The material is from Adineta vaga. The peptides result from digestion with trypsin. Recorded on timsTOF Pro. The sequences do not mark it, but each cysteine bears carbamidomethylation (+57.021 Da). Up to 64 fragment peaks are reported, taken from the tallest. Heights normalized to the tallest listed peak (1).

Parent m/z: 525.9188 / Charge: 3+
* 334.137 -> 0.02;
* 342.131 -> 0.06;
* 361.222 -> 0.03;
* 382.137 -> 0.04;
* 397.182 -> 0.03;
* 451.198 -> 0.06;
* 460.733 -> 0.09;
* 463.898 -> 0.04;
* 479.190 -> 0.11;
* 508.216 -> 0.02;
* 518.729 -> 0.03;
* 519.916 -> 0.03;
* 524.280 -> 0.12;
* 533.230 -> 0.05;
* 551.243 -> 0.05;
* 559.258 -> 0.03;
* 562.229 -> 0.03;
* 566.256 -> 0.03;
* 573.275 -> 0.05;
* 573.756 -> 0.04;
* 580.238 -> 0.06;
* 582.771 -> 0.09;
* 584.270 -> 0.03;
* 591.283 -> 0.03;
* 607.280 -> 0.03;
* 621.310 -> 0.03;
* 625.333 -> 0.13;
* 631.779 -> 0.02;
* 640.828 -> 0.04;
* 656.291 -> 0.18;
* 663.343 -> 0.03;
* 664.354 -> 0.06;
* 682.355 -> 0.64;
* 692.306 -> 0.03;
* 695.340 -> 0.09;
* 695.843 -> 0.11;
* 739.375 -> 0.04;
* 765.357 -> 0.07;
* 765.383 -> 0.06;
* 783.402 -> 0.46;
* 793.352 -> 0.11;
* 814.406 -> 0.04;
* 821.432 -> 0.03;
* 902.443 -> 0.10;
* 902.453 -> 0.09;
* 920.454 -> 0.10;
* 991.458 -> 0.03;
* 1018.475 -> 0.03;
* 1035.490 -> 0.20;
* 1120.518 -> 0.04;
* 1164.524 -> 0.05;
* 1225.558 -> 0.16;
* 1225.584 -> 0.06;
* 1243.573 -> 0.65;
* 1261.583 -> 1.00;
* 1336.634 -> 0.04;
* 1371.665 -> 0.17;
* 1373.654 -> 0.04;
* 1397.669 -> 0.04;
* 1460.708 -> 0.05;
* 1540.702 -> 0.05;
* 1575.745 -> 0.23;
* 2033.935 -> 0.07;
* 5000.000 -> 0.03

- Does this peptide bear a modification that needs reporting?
  None to report.

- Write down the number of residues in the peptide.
  Residue count: 14.

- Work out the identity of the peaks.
  361.222 y(3)
524.280 y(4)
625.333 y(5)
682.355 y(6)
783.402 y(7)
920.454 y(8)
460.733 y(8)++
1035.490 y(9)
1164.524 y(10)
582.771 y(10)++
1261.583 y(11)
695.340 y(12)++
463.898 y(12)+++
1460.708 y(13)
656.291 b(6)
793.352 b(7)
397.182 b(7)++
664.354 y(6)-H2O
765.383 y(7)-H2O
902.453 y(8)-H2O
1018.475 y(9)-NH3
573.756 y(10)-H2O++
1243.573 y(11)-H2O
1371.665 y(12)-H2O
692.306 b(13)-H2O++
765.357 a(7)
519.916 prec-H2O+++
1575.745 prec
342.131 PED internal
382.137 EDH internal
479.190 PEDH internal
580.238 PEDHT internal
695.843 y(12)++ isotope

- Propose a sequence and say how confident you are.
  DAKPEDHTGTYSVR (secure)